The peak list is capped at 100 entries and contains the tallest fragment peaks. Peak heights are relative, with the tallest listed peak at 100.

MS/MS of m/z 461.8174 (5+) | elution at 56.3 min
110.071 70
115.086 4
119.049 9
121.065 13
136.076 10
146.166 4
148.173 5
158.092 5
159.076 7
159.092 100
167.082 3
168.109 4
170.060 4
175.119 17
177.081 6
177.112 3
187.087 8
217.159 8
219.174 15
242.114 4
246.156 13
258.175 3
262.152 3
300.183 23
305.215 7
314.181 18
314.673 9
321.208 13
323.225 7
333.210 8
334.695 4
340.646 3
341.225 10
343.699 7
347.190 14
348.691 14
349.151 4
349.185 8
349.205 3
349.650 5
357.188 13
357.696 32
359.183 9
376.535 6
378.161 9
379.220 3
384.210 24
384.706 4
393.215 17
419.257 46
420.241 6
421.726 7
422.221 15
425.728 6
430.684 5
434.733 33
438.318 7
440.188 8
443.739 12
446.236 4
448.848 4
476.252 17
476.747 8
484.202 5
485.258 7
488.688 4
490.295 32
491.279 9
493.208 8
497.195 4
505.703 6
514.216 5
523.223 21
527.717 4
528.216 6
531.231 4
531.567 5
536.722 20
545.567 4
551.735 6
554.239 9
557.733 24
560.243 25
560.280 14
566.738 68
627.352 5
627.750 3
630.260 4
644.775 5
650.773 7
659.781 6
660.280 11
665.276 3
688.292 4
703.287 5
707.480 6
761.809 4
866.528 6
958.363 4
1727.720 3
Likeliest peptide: no peptide assigned

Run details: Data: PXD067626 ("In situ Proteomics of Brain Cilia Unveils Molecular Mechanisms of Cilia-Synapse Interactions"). Sample origin: Mus musculus. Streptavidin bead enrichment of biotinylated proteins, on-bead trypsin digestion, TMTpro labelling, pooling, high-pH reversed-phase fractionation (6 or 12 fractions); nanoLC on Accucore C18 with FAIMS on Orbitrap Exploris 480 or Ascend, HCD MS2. Recorded for this sample: extract: streptavidin-enriched biotinylated proteins; fraction: fraction 4. The peptides come from proteins digested with trypsin. Fragmentation was carried out by HCD.